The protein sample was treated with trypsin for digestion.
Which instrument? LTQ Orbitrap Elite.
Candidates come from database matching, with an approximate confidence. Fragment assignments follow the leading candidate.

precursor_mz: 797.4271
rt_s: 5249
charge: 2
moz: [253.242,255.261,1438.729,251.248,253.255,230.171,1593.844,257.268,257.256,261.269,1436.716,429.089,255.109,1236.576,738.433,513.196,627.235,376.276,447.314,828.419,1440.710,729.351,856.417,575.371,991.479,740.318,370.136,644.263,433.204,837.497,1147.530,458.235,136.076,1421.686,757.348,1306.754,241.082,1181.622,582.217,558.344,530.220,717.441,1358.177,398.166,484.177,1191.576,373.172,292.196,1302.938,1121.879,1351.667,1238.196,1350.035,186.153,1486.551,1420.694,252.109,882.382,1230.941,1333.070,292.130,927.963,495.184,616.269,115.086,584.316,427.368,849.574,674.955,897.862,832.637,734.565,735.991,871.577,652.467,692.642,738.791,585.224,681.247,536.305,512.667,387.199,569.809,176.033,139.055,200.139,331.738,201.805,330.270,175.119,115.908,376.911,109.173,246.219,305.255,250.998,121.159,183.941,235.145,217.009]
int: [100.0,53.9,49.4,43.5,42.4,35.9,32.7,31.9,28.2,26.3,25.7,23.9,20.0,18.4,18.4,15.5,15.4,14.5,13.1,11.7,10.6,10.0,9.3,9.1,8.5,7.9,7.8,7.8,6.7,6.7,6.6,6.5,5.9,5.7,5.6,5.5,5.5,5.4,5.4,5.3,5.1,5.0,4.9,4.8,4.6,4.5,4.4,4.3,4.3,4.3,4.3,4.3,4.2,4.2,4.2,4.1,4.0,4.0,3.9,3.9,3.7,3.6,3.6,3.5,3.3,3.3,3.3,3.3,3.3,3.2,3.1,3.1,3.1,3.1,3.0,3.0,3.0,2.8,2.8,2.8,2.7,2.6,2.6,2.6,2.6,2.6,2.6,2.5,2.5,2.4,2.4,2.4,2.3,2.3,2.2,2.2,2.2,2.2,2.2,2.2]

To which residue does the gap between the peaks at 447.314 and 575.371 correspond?
The match is glutamine (Q): gap 128.057, residue mass 128.059.

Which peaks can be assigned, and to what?
y1 +K[TMT6plex]	376.276
y2 +A	447.314
y3 +Q	575.371
y4 +Y	738.433
y5 +V	837.497
b4	530.220
b5 +N	644.263
b6 +L	757.348
b7 +V	856.417
b9 +YQ	1147.530
y3-NH3	558.344
b2-H2O	241.082
b3-NH3	398.166
b4-NH3	513.196
b5-NH3	627.235
b6-NH3	740.318
a3	387.199
a5	616.269
a6	729.351
a7	828.419
prec	1593.844
imm(Y)	136.076
intact tag	230.171

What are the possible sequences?
[Acetyl]-TDRDNLVYQAK[TMT6plex] [0.99]

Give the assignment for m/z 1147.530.
For m/z 1147.530, the assignment is b9: the first 9 residues (TDRDNLVYQ), charge 1+.

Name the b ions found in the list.
b4, b5, b6, b7 and b9.